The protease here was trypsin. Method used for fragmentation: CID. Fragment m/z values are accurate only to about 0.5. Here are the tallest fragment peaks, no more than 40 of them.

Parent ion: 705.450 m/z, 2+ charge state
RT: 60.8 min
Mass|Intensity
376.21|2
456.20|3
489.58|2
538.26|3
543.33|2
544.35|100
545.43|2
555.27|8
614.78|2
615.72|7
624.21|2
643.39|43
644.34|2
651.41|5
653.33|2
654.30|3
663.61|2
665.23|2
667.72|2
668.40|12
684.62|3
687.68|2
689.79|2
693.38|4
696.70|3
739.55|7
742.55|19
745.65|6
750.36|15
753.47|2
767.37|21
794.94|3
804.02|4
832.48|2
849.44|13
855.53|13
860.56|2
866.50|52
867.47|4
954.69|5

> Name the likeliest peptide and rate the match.
IENVVLVVPAK(tmt) - 0.99

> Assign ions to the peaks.
y3 544.35, b8 866.50, y4 643.39, b7 767.37, y5 742.55, b7-NH3 750.36, y6 855.53, b8-NH3 849.44, b6 668.40, b5 555.27, b6-NH3 651.41, y7 954.69, b8 isotope 867.47, b4 456.20, b5-NH3 538.26, y1 376.21, y3 isotope 545.43, y4 isotope 644.34

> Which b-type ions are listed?
b4, b5, b6, b7 and b8.